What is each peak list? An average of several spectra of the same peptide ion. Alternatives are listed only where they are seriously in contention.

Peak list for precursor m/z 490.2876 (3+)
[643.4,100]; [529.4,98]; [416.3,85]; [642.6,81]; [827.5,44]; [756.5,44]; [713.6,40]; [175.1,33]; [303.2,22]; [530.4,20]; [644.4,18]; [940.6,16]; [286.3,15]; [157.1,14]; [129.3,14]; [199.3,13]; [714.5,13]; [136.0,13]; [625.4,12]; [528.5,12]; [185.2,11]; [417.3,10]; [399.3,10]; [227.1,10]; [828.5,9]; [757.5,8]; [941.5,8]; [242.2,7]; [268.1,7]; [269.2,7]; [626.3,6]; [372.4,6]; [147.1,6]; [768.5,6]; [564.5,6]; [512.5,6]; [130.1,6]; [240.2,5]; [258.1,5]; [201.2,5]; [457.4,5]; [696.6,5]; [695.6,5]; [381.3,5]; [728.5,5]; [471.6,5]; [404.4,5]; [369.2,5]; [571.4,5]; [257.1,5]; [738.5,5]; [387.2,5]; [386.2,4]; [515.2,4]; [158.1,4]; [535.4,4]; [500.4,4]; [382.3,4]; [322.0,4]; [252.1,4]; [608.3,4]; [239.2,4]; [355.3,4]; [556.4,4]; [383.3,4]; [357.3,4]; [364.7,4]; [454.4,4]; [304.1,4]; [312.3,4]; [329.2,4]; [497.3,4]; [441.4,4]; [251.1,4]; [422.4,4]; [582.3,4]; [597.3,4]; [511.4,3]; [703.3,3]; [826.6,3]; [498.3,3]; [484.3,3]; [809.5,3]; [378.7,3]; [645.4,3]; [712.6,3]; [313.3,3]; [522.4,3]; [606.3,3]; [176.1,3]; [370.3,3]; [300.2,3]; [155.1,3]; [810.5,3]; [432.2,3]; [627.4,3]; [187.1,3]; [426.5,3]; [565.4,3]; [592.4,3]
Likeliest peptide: KQEAADIALLLQR (prob. 99%)
Modified residues: none
Molecular formula: C64H113N19O20
Matched intensity: 69%
Bond coverage: 11 of 12
Stretches of unproven order: K1-Q2
Labelled peaks: y1 +R = 175.1, y2 +Q = 303.2, y3 +L = 416.3, y4 +L = 529.4, y5 +L = 642.6, y6 +A = 713.6, y6^2+ = 357.3, y7 +I = 826.6, b2^2+ +KQ = 129.3, b3 +E = 386.2, b4 +A = 457.4, b5 +A = 528.5, b6 +D = 643.4, b7 +I = 756.5, b8 +A = 827.5, b9 +L = 940.6, y1-H2O = 157.1, y2-NH3 = 286.3, y3-NH3 = 399.3, b2-H2O = 239.2, b6-H2O or y5-NH3 = 625.4, y3 isotope = 417.3, y4 isotope = 530.4, b6 isotope = 644.4, y6 isotope = 714.5, b7 isotope = 757.5, b8 isotope = 828.5, b9 isotope = 941.5

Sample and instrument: Origin (species): Zea mays. Frag. method: HCD. Expect fragment mass errors of up to 0.5 m/z.